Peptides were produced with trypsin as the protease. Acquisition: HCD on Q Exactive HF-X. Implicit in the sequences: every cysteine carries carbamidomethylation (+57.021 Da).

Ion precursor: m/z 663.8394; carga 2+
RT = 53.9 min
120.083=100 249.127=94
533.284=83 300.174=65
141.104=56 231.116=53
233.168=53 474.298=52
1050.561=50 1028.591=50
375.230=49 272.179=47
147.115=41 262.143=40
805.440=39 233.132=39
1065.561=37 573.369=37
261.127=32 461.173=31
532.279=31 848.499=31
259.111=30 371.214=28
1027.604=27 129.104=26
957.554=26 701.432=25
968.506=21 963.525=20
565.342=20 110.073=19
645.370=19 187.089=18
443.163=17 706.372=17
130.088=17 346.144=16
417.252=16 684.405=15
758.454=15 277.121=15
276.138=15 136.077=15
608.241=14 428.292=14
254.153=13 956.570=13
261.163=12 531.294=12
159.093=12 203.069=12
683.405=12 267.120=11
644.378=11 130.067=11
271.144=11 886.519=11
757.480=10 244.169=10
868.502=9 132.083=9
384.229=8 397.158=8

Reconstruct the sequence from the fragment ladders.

The precursor has m/z 663.8394 and charge 2+, which gives a neutral mass of 1325.664 Da.

The y series goes from the C-terminus, and its starting value is water plus a proton (19.018):
y1 147.115: +128.097 = K
y2 262.143: +115.028 = D
y3 375.230: +113.087 = L/I
y4 474.298: +99.068 = V
y5 573.369: +99.071 = V
y6 701.432: +128.063 = Q
y7 848.499: +147.067 = F
y8 963.525: +115.026 = D
y9 1050.561: +87.036 = S
The gap from the last y ion to the whole peptide (MH+) is 276.11, which corresponds to a mass that would fit E + F

So far the sequence reads <gap 276.11>SDFQVVLDK, with masses in place of the unread parts. Each L may be isoleucine.

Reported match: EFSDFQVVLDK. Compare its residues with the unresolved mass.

276.11 Da is EF, whose residues add up to 276.111.
The whole peptide comes to 1325.650 Da, against 1325.664 measured.

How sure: confident
Fragment matches:
120.08: imm(F)
129.10: y1-H2O+
130.09: y1-NH3+
147.12: y1+
249.13: a2+
259.11: b2-H2O+
262.14: y2+
277.12: b2+
346.14: b3-H2O+
375.23: y3+
461.17: b4-H2O+
474.30: y4+
573.37: y5+
608.24: b5-H2O+
684.41: y6-NH3+
701.43: y6+
848.50: y7+
963.53: y8+
1050.56: y9+
Probably mixed in: LWAAQLINAAQK (2+), giving b2+ 300.17, b3+ 371.21, y4+ 417.25, y5+ 531.29, y6+ 644.38, y9+ 956.57, y10+ 1027.60